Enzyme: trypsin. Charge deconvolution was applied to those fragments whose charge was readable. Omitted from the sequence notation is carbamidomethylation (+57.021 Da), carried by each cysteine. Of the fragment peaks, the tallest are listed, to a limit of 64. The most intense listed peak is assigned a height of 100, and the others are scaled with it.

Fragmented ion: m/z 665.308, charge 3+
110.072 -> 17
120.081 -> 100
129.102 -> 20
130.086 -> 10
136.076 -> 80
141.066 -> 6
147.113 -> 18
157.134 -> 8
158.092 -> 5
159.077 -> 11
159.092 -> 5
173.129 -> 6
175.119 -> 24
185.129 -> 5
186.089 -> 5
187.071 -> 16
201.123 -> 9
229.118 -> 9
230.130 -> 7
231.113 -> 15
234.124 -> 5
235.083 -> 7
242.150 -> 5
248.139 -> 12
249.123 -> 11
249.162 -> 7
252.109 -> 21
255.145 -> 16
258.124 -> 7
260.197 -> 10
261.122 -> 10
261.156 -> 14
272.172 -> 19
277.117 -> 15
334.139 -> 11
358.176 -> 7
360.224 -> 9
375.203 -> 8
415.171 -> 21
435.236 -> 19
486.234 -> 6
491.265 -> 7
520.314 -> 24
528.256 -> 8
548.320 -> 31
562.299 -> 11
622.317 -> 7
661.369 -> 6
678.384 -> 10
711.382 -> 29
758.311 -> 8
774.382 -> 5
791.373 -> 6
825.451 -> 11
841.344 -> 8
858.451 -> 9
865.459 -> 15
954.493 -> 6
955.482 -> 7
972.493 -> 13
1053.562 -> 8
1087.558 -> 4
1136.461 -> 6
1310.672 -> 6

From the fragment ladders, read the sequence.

Charge 3+ and m/z 665.308 put the neutral mass of the precursor at 1992.902 Da.

y ions read from the C-terminal end; the starting point is water plus a proton (19.018):
y1 175.119: +156.101 = R
y2 272.172: +97.053 = P
y3 435.236: +163.064 = Y
y4 548.320: +113.084 = L/I
y5 711.382: +163.062 = Y
y6 858.451: +147.069 = F
y7 972.493: +114.042 = N
Delta mass, final y ion to intact peptide (MH+): 1021.42 = an unassigned stretch

Starting from a proton (1.007), the b series reads from the N-terminus:
b2 252.109: +251.102 = a gap, perhaps H + N
b3 415.171: +163.062 = Y
b4 528.256: +113.085 = L/I
b6 758.311: +230.055 = a mass that would fit D + D
b ion 1136.461: +378.150 = an unassigned stretch

From b 758.311, y 972.493 and the neutral mass: 264.11 = a gap, perhaps T + Y

From these steps alone: [gap 251.102]YL[gap 230.055][gap 264.11]NFYLYPR. L is written for L/I.

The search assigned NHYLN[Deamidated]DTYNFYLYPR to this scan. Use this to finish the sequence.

NH weighs 251.102, for the gap of 251.102.
N[Deamidated]D weighs 230.054, for the gap of 230.055.
TY weighs 264.111, for the gap of 264.11.
The whole peptide comes to 1992.901 Da, against 1992.902 measured.

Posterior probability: 95%
Interpreted peaks:
110.072	immonium H
120.081	immonium F
136.076	immonium Y
158.092	y1-NH3
175.119	y1
201.123	int(LN[Deamidated]-CO)
229.118	int(LN[Deamidated])
235.083	b2-NH3
252.109	b2
255.145	y2-NH3
261.122	int(YP)
272.172	y2
415.171	b3
435.236	y3
528.256	b4
548.320	y4
711.382	y5
758.311	b6
841.344	b7-H2O
858.451	y6
972.493	y7
1136.461	b9